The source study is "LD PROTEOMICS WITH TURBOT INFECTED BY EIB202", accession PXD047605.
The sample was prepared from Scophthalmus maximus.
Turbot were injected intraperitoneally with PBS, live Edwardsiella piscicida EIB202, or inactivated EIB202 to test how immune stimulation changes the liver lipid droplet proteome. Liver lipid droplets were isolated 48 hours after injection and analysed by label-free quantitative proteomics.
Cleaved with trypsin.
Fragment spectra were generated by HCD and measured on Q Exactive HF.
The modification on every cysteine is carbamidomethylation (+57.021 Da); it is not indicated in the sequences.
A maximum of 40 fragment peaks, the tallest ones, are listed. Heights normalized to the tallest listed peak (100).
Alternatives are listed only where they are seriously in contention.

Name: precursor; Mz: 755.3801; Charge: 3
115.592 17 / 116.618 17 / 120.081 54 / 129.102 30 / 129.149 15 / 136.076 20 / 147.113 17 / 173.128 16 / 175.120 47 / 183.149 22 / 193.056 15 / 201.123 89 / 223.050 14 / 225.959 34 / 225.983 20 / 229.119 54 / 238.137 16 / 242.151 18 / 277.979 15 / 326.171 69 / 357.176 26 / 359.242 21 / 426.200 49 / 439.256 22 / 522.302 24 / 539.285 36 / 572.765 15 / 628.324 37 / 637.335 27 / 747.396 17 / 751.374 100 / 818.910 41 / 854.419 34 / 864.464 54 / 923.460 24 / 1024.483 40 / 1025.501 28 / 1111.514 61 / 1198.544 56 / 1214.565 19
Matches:
#1 DIQSLAPLDLSSCLNDYAIR (99%)
Mods: only the fixed ones
Formula: C97H158N26O34S
Share of listed intensity explained: 69%
Cleavages seen: 13 of 19
Organism: Scophthalmus maximus
Observed mass: 2263.118 Da
Peak assignments: [(136.076, "imm Y"), (175.120, "y1"), (201.123, "a2"), (229.119, "b2"), (242.151, "internal IQ"), (326.171, "internal PLD"), (357.176, "b3"), (359.242, "y3"), (426.200, "b4-H2O"), (439.256, "internal PLDL"), (522.302, "y4"), (539.285, "b5-H2O"), (628.324, "b6"), (637.335, "y5"), (751.374, "y6"), (818.910, "y14 2+"), (854.419, "y15 2+"), (864.464, "y7"), (1024.483, "y8"), (1111.514, "y9"), (1198.544, "y10")]